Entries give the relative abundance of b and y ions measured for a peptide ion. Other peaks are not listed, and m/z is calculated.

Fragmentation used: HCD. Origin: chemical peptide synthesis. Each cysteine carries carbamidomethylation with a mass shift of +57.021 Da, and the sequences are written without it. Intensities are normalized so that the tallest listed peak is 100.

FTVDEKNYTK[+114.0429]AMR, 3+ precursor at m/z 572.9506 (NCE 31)
175.119	9	y1
249.123	26	b2
306.159	4	y2
310.171	2	y4^2
348.192	2	b3
360.695	2	y5^2
377.197	12	y3
563.295	20	y8^2
619.334	21	y4
627.817	31	y9^2
685.330	65	y10^2
706.346	4	b11^2
720.382	18	y5
734.864	100	y11^2
785.388	63	y12^2
883.445	18	y6
997.488	29	y7
1125.583	4	y8

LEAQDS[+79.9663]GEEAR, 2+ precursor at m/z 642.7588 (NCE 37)
175.119	21	y1
243.134	100	b2
246.156	38	y2
314.171	16	b3
375.199	25	y3
561.263	33	y5
728.261	23	y6
843.288	12	y7
1042.384	18	y9

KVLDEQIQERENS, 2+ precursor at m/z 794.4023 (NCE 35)
220.093	5	y2
228.171	55	b2
341.255	45	b3
456.282	40	b4
505.237	65	y4
585.324	15	b5
620.338	10	b10^2
634.279	45	y5
684.859	10	b11^2
713.383	10	b6
741.881	15	b12^2
762.338	95	y6
826.467	10	b7
875.422	70	y7
1003.480	70	y8
1132.523	100	y9
1247.550	90	y10
1360.634	90	y11
1459.702	10	y12

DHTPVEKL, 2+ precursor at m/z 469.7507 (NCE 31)
132.102	10	y1
253.093	100	b2
260.197	28	y2
354.141	49	b3
389.239	18	y3
404.203	21	b7^2
550.262	12	b5
585.361	24	y5
679.305	22	b6
686.408	24	y6

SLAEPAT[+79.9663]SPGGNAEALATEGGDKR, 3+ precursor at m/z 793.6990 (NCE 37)
175.119	35	y1
201.123	92	b2
272.160	53	b3
303.214	100	y2
381.691	10	y7^2
401.203	14	b4
475.262	5	y4
532.284	36	y5
661.326	28	y6
762.374	57	y7
771.879	49	y16^2
815.395	21	y17^2
833.411	75	y8
946.495	41	y9
1017.532	36	y10
1146.575	21	y11
1217.612	17	y12
1445.698	10	y15
1542.751	23	y16

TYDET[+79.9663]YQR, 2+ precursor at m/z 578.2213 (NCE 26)
175.119	13	y1
265.118	31	b2
303.178	7	y2
380.145	12	b3
446.166	2	y6^2
466.241	11	y3
509.188	25	b4
527.698	12	y7^2
647.255	2	y4
776.297	10	y5
891.324	100	y6
1054.388	7	y7

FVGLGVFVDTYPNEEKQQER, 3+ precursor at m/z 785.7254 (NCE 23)
175.119	1	y1
247.144	27	b2
304.166	21	b3
417.250	12	b4
474.271	8	b5
573.340	14	b6
579.281	4	y9^2
660.813	1	y10^2
688.374	1	y5
711.336	7	y11^2
768.850	18	y12^2
818.384	26	y13^2
891.918	76	y14^2
941.453	18	y15^2
969.963	95	y16^2
1026.507	11	y17^2
1055.016	100	y18^2
1104.550	5	y19^2
1157.555	7	y9

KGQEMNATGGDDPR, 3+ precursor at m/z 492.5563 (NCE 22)
272.172	100	y2
280.127	2	y5^2
287.636	1	b5^2
308.638	11	y6^2
314.182	2	b3
344.658	10	b6^2
359.162	14	y7^2
380.176	20	b7^2
387.199	3	y3
394.680	2	y8^2
430.700	17	b8^2
443.225	6	b4
459.211	2	b9^2
487.722	1	b10^2
502.226	6	y4
559.247	18	y5
574.265	8	b5
602.749	2	b12^2
616.269	83	y6
688.308	21	b6
717.316	19	y7
759.345	41	b7
788.353	2	y8
860.393	11	b8
917.415	2	b9